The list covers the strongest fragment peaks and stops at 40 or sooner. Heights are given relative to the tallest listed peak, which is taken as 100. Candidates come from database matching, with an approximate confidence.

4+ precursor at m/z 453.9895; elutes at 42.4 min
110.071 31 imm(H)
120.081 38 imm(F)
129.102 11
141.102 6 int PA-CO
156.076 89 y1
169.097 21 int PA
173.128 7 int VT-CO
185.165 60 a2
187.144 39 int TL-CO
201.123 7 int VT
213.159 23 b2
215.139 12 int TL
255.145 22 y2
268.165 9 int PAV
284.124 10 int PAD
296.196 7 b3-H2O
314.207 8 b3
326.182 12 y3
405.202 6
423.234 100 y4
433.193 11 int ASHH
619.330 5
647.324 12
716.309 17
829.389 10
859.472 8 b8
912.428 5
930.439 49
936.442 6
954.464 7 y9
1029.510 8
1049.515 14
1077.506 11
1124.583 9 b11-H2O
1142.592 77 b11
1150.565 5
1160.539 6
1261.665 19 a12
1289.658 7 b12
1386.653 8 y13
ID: LVTLASHHPADFTPAVH, probability 99%
Modified residues: none
Monoisotopic mass: 1811.9319 Da
Error: -1.6 ppm
Backbone bonds with an ion: 10 of 16

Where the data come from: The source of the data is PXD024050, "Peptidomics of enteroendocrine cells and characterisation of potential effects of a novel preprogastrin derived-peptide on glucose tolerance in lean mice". The sample derives from Mus musculus. Take into account that no protease digestion was applied to these peptides. Recorded on Q Exactive.